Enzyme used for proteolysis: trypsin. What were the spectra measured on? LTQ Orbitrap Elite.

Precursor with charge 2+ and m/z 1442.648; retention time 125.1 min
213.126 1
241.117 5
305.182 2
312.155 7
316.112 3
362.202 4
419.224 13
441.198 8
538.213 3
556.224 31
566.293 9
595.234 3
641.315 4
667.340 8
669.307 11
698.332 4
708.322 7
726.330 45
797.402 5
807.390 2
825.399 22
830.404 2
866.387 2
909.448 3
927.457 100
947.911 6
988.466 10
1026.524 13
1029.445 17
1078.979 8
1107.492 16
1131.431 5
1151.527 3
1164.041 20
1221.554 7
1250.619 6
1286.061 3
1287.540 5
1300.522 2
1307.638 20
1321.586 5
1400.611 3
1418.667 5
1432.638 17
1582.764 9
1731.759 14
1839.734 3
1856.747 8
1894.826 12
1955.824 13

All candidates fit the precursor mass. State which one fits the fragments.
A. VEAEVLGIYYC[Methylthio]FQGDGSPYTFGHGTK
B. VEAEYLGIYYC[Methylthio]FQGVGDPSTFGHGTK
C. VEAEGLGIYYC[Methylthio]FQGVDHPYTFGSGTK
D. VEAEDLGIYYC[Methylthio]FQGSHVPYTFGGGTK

Candidate D: VEAEDLGIYYC[Methylthio]FQGSHVPYTFGGGTK. A count of matched b and y ions gives 3 for A, 1 for B, 1 for C and 16 for D.

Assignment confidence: 99%
Marked peaks: y3 305.182, y4 362.202, y5 419.224, y6 566.293, y7 667.340, y8 830.404, y9 927.457, y10 1026.524, y12 1250.619, y13 1307.638, y15 1582.764, y16 1731.759, y16²⁺ 866.387, y17 1894.826, y17²⁺ 947.911, y18²⁺ 1029.445, y9-H2O 909.448, y14-NH3 1418.667, AED internal 316.112